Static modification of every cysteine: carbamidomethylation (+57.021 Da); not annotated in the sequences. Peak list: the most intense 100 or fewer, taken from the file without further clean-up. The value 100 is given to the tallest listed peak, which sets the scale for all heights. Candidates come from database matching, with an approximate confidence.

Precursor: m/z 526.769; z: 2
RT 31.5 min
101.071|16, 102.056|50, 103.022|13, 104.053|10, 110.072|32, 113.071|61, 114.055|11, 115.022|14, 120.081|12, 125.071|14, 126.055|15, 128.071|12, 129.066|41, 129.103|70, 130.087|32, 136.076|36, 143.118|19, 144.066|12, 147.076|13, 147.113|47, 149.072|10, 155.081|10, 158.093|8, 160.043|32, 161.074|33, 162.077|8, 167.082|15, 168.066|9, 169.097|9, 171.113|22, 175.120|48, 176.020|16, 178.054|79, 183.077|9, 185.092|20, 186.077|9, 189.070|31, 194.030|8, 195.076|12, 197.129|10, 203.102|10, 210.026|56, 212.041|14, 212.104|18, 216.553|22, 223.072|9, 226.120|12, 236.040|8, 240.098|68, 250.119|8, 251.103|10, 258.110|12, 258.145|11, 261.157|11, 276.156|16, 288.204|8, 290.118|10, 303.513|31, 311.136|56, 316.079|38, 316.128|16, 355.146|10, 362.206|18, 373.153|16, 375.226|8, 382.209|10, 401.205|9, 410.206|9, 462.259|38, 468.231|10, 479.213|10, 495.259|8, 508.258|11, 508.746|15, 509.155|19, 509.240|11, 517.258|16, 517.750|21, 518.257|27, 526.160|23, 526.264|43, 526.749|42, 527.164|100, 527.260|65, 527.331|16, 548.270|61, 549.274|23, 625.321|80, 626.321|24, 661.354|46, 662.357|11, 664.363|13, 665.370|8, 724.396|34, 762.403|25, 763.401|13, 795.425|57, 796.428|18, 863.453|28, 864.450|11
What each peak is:
| m/z | ion |
|---|---|
| 147.113 | y1 +K |
| 276.156 | y2 +E |
| 375.226 | y3 +V |
| 462.259 | y4 +S |
| 625.321 | y5 +Y |
| 724.396 | y6 +V |
| 795.425 | y7 +A |
| 258.110 | b2 +EQ |
| 129.103 | y1-H2O |
| 130.087 | y1-NH3 |
| 258.145 | y2-H2O |
| 240.098 | b2-H2O |
| 311.136 | b3-H2O |
| 410.206 | b4-H2O |
| 102.056 | a1 |
| 518.257 | precursor-NH3++ |
| 479.213 | internal YSVE |
| 101.071 | imm(Q) |
| 136.076 | imm(Y) |
| 626.321 | y5 isotope |
| 796.428 | y7 isotope |
Proposed peptide: EQAVYSVEK
Probability correct: 99%
PTMs: none; Chemical formula: C46H73N11O17; Calculated monoisotopic mass: 1051.5186 Da; Matched intensity: 30%; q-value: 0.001; Precursor neutral mass: 1051.523 Da

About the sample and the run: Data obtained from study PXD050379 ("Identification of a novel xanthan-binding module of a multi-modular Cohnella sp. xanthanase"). The analysed material came from Cohnella sp. Experimental condition: strain: 56 VKM B-36720; genome: JAZDQE000000000; material: culture supernatant (secretome); extract: in-gel tryptic digest. Digestion of the proteins employed trypsin. The instrument was Q Exactive HF, and the fragmentation method was HCD.